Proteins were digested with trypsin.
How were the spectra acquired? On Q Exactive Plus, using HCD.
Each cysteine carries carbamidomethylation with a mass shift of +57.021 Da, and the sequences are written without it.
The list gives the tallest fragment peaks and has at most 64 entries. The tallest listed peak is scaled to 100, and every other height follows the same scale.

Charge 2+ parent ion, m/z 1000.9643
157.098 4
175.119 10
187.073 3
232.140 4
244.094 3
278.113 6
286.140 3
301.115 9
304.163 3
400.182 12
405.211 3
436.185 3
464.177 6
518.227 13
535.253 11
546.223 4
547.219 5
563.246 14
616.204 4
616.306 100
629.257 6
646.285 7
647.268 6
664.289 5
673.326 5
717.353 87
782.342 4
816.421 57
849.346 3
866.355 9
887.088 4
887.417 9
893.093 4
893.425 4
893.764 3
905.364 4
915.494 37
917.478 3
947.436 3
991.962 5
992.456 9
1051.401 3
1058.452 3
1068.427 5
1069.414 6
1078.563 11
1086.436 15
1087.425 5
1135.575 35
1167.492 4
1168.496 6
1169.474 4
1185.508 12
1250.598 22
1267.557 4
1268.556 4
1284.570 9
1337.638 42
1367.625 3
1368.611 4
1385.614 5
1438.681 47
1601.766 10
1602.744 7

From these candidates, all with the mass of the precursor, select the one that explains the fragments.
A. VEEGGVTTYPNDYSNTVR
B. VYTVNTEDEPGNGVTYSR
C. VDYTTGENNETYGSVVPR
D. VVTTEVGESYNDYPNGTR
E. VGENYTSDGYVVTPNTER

E fits best. Matched b and y ions per candidate: 1 for A, 1 for B, 1 for C, 1 for D and 23 for E.

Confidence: confident
Peak annotations:
| m/z | ion |
|---|---|
| 157.10 | b2 |
| 175.12 | y1 |
| 187.07 | int. GE |
| 244.09 | int. EN |
| 278.11 | int. NY |
| 286.14 | b3 |
| 301.12 | int. GEN |
| 304.16 | y2 |
| 400.18 | b4 |
| 405.21 | y3 |
| 464.18 | int. GENY |
| 535.25 | a5 |
| 546.22 | b5-NH3 |
| 563.25 | b5 |
| 616.31 | y5 |
| 646.29 | b6-H2O |
| 647.27 | b6-NH3 |
| 664.29 | b6 |
| 717.35 | y6 |
| 816.42 | y7 |
| 866.36 | b8 |
| 905.36 | b9-H2O |
| 915.49 | y8 |
| 991.96 | prec-H2O++ |
| 992.46 | prec-NH3++ |
| 1068.43 | b10-H2O |
| 1069.41 | b10-NH3 |
| 1078.56 | y9 |
| 1086.44 | b10 |
| 1135.58 | y10 |
| 1167.49 | b11-H2O |
| 1168.50 | b11-NH3 |
| 1185.51 | b11 |
| 1250.60 | y11 |
| 1267.56 | b12-NH3 |
| 1268.56 | b12-NH3 isotope |
| 1284.57 | b12 |
| 1337.64 | y12 |
| 1367.63 | b13-H2O |
| 1368.61 | b13-NH3 |
| 1385.61 | b13 |
| 1438.68 | y13 |
| 1601.77 | y14 |